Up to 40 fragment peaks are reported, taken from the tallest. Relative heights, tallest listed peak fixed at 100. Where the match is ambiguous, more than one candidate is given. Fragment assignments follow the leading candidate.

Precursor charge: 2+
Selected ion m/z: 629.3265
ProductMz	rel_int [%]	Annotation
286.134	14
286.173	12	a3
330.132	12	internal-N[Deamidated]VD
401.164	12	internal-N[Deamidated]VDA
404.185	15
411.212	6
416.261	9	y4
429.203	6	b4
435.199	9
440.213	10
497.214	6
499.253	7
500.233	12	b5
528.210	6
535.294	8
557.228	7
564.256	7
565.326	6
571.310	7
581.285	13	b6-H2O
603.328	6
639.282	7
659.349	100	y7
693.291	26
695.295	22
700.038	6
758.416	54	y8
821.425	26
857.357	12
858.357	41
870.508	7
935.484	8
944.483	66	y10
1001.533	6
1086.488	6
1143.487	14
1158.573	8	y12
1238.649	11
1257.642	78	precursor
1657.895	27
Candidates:
#1 VN[Deamidated]VDAVGGEALGR, probability 0.98
Modifications: deamidation on N2; Formula: C52H88N16O20; Theoretical neutral mass: 1256.6361 Da; Protein match: Hemoglobin subunit delta (HBD, P02042); Protein's organism: Homo sapiens; Neutral mass: 1256.638 Da; Stretches of unproven order: N2-V3, G7-E9, A10-R13

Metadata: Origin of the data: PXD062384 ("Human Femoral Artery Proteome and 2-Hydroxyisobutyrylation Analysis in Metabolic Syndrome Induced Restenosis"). Sample origin: Homo sapiens. Proteins were digested with trypsin. Mass spectrometer used: timsTOF Pro. Processing: isotope clusters collapsed and converted to charge 1; other peaks left as measured.